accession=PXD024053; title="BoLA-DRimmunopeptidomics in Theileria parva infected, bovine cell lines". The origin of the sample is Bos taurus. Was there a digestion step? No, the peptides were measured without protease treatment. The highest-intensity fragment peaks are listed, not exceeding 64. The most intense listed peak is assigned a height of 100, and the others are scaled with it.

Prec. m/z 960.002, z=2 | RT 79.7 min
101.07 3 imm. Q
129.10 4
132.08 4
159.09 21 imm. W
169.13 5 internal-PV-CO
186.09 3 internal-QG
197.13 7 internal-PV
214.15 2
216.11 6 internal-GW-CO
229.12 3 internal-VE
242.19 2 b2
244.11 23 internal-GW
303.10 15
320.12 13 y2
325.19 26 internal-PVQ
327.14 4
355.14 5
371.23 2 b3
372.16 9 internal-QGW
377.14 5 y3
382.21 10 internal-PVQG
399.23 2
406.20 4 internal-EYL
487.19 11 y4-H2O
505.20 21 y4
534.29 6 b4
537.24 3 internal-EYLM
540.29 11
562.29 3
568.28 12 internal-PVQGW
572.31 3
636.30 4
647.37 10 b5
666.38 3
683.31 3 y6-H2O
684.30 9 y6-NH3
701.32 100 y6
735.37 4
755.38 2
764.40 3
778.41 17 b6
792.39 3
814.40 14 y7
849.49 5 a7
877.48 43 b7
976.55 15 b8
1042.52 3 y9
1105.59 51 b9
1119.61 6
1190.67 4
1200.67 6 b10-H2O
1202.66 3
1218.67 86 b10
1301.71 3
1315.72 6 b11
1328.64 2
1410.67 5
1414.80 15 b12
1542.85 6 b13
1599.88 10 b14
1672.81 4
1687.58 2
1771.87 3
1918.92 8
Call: LKEYLMVVEIPVQGWD
Estimated probability: 0.99
PTMs: none
Chemical formula: C90H139N19O25S
Theoretical neutral mass: 1917.9910 Da
Cleavages seen: 13 of 15
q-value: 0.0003
From protein: Tumor necrosis factor alpha-induced protein 3 (TNFAIP3, E1BKC3)
Order not fixed by the main ion series: L1-K2, W15-D16